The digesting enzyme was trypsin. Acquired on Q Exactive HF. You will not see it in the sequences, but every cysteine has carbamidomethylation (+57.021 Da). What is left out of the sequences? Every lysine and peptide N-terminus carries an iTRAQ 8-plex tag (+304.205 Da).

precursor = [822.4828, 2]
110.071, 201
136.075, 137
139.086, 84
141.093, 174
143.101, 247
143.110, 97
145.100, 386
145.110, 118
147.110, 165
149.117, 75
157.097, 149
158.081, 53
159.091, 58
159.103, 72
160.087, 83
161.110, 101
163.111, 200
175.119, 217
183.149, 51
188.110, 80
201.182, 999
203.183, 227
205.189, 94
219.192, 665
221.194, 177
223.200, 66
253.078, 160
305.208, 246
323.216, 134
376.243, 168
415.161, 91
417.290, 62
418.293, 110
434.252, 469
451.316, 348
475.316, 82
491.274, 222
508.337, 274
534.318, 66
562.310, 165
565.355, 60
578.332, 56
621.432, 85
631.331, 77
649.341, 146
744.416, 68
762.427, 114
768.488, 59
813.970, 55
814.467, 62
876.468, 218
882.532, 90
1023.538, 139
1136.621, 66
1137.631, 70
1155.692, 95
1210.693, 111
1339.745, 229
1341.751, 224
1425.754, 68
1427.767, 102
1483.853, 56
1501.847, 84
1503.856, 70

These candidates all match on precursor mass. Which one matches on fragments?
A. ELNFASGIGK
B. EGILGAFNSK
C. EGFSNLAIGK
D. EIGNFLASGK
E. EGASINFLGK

The answer is E. Matching b and y ions: 7 for A, 4 for B, 8 for C, 5 for D and 13 for E.

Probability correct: 99%
Explained peaks:
m/z 434.25: b1+
m/z 451.32: y1+
m/z 491.27: b2+
m/z 508.34: y2+
m/z 534.32: a3+
m/z 562.31: b3+
m/z 631.33: b4-H2O+
m/z 649.34: b4+
m/z 744.42: b5-H2O+
m/z 762.43: b5+
m/z 768.49: y4+
m/z 813.97: prec-NH3++
m/z 814.47: prec-NH3++ M+1
m/z 876.47: b6+
m/z 882.53: y5+
m/z 1023.54: b7+
m/z 1136.62: b8+
m/z 1137.63: b8+ M+1
m/z 1210.69: y9+